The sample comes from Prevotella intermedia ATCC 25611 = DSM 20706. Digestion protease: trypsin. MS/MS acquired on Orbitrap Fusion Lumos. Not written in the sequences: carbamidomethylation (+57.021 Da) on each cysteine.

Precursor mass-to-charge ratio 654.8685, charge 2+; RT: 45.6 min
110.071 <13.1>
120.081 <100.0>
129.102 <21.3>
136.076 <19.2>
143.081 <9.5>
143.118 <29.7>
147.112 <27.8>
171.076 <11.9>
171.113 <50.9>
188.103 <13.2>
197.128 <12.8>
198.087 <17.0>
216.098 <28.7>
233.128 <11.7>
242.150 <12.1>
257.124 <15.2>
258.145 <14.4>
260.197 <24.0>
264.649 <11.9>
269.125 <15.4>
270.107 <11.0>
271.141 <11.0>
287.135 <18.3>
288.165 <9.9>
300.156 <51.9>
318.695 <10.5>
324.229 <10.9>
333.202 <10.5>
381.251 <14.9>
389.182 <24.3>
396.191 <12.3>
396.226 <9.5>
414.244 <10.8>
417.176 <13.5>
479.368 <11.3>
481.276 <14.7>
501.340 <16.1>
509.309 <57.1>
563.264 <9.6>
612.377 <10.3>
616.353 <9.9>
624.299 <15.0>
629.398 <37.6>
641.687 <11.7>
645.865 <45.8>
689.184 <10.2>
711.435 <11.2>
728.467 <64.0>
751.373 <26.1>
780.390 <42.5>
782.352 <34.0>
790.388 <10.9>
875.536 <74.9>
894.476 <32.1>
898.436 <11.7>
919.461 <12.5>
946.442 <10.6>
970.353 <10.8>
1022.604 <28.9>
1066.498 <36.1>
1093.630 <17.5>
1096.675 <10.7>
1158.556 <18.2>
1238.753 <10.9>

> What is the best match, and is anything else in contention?
QSAFFVQQLLK
Match confidence: 99%

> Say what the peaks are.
{"immonium F": 120.081, "y1-H2O": 129.102, "y1": 147.112, "a2": 188.103, "b2-H2O": 198.087, "b2": 216.098, "int. QL": 242.150, "int. QQ": 257.124, "y2": 260.197, "b3-H2O": 269.125, "b3-NH3": 270.107, "b3": 287.135, "b4-NH3": 417.176, "y4": 501.340, "b5-H2O": 563.264, "y5-NH3": 612.377, "y5": 629.398, "prec-H2O++": 645.865, "y6-NH3": 711.435, "y6": 728.467, "b7-H2O": 790.388, "y7": 875.536, "y8": 1022.604}

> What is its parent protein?
Transglycosylase (CTM59_02325, A0A2M8TM29), residues 639 to 649; it is shared, with other genes numbering 13.

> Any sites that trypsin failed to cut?
No, none.

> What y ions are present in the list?
y1, y2, y4, y5, y6, y7 and y8.